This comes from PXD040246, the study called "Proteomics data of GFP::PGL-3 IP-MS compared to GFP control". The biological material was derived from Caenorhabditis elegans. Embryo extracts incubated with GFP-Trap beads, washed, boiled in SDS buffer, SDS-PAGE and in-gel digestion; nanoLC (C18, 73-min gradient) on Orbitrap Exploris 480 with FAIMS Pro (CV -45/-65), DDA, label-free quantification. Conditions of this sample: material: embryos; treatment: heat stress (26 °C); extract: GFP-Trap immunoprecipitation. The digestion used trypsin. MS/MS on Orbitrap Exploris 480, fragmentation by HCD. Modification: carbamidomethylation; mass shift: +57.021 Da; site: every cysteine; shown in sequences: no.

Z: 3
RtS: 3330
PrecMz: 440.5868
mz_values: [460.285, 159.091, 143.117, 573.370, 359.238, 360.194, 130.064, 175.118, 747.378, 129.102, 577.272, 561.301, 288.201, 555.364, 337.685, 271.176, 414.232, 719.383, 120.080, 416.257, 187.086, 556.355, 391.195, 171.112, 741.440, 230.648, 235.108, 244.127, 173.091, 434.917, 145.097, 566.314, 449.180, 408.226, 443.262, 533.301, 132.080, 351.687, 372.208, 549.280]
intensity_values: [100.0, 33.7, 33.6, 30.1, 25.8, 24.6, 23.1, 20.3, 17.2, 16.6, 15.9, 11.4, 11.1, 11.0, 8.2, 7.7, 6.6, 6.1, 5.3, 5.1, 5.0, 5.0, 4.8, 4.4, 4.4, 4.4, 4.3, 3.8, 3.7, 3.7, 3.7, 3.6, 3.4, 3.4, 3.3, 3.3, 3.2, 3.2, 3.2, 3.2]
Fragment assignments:
120.080 → F immonium
143.117 → a2
145.097 → TA-CO internal
159.091 → W immonium
171.112 → b2
173.091 → TA internal
175.118 → y1
230.648 → y4++
244.127 → KD internal
271.176 → y2-NH3
288.201 → y2
359.238 → y3
391.195 → KDF internal
414.232 → b4
443.262 → y4-NH3
449.180 → DFW internal
460.285 → y4
561.301 → b5
566.314 → y9-H2O++
573.370 → y5
577.272 → KDFW internal
719.383 → a6
741.440 → y6-H2O
747.378 → b6
Sequence: GIKDFWLTALR (firm)
Modifications: none; Formula: C63H98N16O15; Theoretical neutral mass: 1318.7398 Da; Precursor error: -0.9 ppm; Backbone bonds with an ion: 8 of 10; Protein match: Nucleosome assembly protein 1-like 1 (nap-1, Q19007); Protein's organism: Caenorhabditis elegans; Observed mass: 1318.739 Da; Order taken from the database: G1-I2, K3-D4